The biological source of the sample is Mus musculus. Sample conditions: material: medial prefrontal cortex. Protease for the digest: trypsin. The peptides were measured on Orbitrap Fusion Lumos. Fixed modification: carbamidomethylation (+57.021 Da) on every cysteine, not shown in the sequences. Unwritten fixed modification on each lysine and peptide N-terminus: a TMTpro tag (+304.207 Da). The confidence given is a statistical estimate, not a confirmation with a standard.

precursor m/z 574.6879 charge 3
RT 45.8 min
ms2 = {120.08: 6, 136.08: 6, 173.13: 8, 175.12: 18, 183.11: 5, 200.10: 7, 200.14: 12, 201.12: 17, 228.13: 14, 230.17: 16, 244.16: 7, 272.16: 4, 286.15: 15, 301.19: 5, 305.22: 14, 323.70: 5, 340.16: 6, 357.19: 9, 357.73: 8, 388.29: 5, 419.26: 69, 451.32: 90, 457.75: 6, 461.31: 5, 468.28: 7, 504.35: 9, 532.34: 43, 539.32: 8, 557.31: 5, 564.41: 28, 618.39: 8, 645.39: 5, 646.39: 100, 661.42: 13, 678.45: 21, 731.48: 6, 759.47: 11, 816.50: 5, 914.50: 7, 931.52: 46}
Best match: NINIGDLNIK - 0.99
Chemical formula: C64[13C]14H134N16[15N]4O22 | Calculated monoisotopic mass: 1721.0333 Da | Precursor mass error: +5.0 ppm | Bond coverage: 8 of 9
Labelled peaks: 200.14 = int. IN-CO; 228.13 = int. IN; 305.22 = cleaved tag; 419.26 = b1; 451.32 = y1; 504.35 = a2; 532.34 = b2; 564.41 = y2; 618.39 = a3; 646.39 = b3; 661.42 = y3-NH3; 678.45 = y3; 731.48 = a4; 759.47 = b4; 914.50 = b6-NH3; 931.52 = b6